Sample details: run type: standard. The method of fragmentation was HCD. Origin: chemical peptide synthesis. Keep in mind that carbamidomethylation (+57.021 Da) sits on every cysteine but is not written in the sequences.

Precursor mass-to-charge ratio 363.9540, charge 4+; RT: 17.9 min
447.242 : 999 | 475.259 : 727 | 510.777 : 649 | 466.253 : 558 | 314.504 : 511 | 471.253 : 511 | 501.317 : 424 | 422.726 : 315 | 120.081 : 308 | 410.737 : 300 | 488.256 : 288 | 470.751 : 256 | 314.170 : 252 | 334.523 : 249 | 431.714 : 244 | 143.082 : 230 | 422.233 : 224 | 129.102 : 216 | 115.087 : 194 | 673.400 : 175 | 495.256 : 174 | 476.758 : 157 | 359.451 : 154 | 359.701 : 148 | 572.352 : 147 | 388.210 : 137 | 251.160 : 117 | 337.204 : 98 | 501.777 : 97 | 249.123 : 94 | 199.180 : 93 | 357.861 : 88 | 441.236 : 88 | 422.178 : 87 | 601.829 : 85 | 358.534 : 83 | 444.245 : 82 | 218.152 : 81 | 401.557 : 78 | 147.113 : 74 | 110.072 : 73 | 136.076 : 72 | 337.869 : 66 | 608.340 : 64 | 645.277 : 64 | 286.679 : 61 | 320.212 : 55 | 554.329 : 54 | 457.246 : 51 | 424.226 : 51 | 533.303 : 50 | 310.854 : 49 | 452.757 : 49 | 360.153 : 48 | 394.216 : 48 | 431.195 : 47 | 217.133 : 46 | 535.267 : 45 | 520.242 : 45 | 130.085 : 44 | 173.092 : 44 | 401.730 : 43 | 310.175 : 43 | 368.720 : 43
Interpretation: IHHLSEKIANYK, high
Modified residues: none
Monoisotopic mass: 1451.7885 Da
Precursor error: -1.1 ppm
Bonds covered: 9 of 11
Observed mass: 1451.787 Da
Fragment matches:
447.242: y11+++
129.102: y1-H2O
495.256: y4
476.758: y8++
359.451: prec-H2O++++
359.701: prec-NH3++++
388.210: b3
601.829: y10++
401.557: y10+++
147.113: y1
110.072: H immonium
136.076: Y immonium
608.340: y5
533.303: y9++
130.085: y1-NH3
310.175: y2
368.720: y6++